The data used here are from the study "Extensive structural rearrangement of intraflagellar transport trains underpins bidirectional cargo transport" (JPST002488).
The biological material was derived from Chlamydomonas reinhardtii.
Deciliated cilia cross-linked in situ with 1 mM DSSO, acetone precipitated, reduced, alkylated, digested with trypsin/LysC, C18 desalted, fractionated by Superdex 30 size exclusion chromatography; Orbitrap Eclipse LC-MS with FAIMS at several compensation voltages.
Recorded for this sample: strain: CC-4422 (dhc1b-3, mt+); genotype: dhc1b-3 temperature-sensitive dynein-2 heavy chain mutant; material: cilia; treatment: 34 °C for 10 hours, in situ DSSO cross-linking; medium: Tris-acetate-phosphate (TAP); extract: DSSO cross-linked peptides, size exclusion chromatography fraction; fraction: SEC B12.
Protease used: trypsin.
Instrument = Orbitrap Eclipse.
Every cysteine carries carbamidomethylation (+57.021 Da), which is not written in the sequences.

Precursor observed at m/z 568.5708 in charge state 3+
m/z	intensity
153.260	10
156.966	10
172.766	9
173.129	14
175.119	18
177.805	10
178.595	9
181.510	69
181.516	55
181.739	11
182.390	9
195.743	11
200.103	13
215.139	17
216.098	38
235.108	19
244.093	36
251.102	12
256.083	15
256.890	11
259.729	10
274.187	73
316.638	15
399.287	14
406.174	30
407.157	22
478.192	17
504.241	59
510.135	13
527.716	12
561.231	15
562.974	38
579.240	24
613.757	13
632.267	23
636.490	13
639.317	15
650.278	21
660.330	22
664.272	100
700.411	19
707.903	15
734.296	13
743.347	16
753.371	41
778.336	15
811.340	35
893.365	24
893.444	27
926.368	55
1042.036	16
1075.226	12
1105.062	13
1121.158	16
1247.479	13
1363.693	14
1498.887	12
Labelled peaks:
175.119 → y1
274.187 → y2
504.241 → y4
664.272 → y5
811.340 → y6
406.174 → y6²⁺
926.368 → y7
527.716 → y8²⁺
613.757 → y10²⁺
244.093 → b2
407.157 → b3
478.192 → b4
579.240 → b5
650.278 → b6
778.336 → b7
893.365 → b8
561.231 → b5-H2O
632.267 → b6-H2O
216.098 → a2
200.103 → internal-AQ
235.108 → internal-YA
Peptide call: NEYATAQDFCDDVR - 0.99
Calculated mass: 1702.6893 Da
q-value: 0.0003
Protein match: Uncharacterized protein (CHLRE_10g455500v5, A8I0F0)